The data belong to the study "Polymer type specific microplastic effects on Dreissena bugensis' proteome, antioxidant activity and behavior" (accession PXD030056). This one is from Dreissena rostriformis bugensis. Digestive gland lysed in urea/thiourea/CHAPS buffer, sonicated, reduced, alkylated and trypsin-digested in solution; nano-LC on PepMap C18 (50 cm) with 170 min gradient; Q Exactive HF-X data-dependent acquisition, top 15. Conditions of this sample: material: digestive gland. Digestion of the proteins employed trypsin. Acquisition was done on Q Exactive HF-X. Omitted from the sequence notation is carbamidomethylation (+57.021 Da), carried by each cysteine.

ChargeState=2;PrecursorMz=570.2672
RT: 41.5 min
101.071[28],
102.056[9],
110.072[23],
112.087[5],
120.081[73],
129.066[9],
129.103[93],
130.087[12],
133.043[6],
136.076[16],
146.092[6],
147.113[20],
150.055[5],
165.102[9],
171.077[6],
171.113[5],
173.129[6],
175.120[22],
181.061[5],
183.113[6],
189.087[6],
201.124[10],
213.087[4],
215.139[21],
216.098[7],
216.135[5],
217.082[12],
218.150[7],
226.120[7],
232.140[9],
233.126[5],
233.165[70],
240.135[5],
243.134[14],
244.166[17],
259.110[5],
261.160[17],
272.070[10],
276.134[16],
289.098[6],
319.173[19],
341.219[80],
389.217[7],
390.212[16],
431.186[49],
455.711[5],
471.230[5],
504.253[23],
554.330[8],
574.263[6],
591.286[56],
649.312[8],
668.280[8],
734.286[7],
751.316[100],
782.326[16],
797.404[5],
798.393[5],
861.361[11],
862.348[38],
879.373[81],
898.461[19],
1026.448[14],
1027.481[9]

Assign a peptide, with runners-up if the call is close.
1. LFQCSNASGR (confidence 0.99)

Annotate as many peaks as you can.
mz,ion
751.316,y(7)
879.373,y(8)
120.081,Imm-F
233.165,a(2)
591.286,y(6)
431.186,y(8)-18(2+)
862.348,y(8)-17
101.071,Imm-Q
504.253,y(5)
175.120,y(1)
319.173,y(3)
261.160,b(2)
390.212,y(4)
276.134,internal FQ
1026.448,y(9)
861.361,y(8)-18
232.140,y(2)
734.286,y(7)-17
389.217,b(3)
216.098,internal ASG
574.263,y(6)-17
289.098,internal QC
133.043,Imm-C(cam)
112.087,Imm-R-17

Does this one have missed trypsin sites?
No site was missed.